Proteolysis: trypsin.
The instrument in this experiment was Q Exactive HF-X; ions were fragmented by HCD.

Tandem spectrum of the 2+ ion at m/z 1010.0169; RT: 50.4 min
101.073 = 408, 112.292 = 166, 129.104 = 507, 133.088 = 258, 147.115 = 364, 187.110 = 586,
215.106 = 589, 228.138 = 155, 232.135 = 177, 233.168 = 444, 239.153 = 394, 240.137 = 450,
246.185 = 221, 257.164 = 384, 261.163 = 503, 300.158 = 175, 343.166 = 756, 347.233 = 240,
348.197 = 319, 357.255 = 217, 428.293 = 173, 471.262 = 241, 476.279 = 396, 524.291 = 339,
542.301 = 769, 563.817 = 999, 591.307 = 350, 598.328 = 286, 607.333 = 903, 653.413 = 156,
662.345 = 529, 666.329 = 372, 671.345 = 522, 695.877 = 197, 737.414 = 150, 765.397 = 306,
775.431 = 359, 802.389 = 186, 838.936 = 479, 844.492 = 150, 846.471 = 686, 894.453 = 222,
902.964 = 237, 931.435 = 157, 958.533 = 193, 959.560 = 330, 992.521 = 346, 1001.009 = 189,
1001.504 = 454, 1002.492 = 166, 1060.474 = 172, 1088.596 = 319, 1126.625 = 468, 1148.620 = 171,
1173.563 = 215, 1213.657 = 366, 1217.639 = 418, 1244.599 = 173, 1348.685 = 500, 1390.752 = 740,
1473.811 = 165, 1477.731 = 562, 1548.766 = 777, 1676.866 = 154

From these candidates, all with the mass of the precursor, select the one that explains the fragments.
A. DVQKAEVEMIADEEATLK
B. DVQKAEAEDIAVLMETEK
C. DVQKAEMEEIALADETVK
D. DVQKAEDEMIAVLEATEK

C, i.e. DVQKAEMEEIALADETVK. How many b and y ions match? 12 for A, 12 for B, 27 for C and 12 for D.

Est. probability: 0.99
Peak labels: 101.073 -> immonium Q | 129.104 -> y1-H2O | 147.115 -> y1 | 187.110 -> a2 | 215.106 -> b2 | 228.138 -> int(VQ) | 246.185 -> y2 | 257.164 -> int(QK) | 300.158 -> int(LAD) | 343.166 -> b3 | 347.233 -> y3 | 471.262 -> b4 | 476.279 -> y4 | 524.291 -> b5-H2O | 542.301 -> b5 | 591.307 -> y5 | 662.345 -> y6 | 666.329 -> y12-NH3 2+ | 671.345 -> b6 | 775.431 -> y7 | 802.389 -> b7 | 838.936 -> y15 2+ | 846.471 -> y8 | 894.453 -> y16-NH3 2+ | 902.964 -> y16 2+ | 931.435 -> b8 | 959.560 -> y9 | 1001.009 -> prec-H2O 2+ | 1001.504 -> prec-NH3 2+ | 1060.474 -> b9 | 1088.596 -> y10 | 1173.563 -> b10 | 1217.639 -> y11 | 1244.599 -> b11 | 1348.685 -> y12 | 1477.731 -> y13 | 1548.766 -> y14 | 1676.866 -> y15